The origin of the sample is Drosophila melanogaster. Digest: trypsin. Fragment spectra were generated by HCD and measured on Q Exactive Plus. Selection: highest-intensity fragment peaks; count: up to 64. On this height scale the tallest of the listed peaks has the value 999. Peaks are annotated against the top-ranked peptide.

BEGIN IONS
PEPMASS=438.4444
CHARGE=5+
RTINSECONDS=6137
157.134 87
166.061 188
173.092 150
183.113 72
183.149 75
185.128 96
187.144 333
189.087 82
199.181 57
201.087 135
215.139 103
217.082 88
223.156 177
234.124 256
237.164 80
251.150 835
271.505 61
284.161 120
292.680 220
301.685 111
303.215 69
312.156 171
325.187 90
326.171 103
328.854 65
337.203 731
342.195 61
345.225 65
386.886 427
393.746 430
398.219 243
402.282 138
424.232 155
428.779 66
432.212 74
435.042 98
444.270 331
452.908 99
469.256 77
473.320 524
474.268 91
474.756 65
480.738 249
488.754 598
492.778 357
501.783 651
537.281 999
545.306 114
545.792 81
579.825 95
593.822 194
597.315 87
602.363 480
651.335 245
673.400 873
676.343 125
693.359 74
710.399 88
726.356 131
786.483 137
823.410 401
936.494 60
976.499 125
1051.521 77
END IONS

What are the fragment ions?
157.134 [int. LA-CO] | 173.092 [int. AE-CO] | 185.128 [int. LA] | 187.144 [int. TL-CO] | 189.087 [int. DT-CO] | 201.087 [int. AE] | 215.139 [int. TL] | 217.082 [int. DT] | 223.156 [a2] | 237.164 [y4^2] | 251.150 [b2] | 292.680 [y5-H2O^2] | 301.685 [y5^2] | 303.215 [y2] | 326.171 [b8^3] | 337.203 [y6^2] | 393.746 [y7^2] | 398.219 [b3] | 402.282 [y3] | 424.232 [b7^2] | 435.042 [p-NH3^5] | 444.270 [y8^2] | 469.256 [b4] | 473.320 [y4] | 488.754 [b8^2] | 492.778 [y9-H2O^2] | 501.783 [y9^2] | 537.281 [b9^2] | 593.822 [b10^2] | 597.315 [b5] | 602.363 [y5] | 651.335 [b11^2] | 673.400 [y6] | 710.399 [b6] | 786.483 [y7] | 976.499 [b8]

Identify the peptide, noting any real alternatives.
LHFAQLHEPIDTLAEAVRK
Confidence in the match: confident, 99%

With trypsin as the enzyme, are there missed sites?
missed=1; after R18.

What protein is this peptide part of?
Malic enzyme (Men, Q9NIW2), residues 557 to 575 (not unique: other genes encoding it, 7).

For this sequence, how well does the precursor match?
Compared with the calculated m/z (438.4433), the error amounts to +2.5 ppm.

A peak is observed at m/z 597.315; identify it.
The m/z 597.315 peak is b5, meaning the first 5 residues (LHFAQ), charge 1+.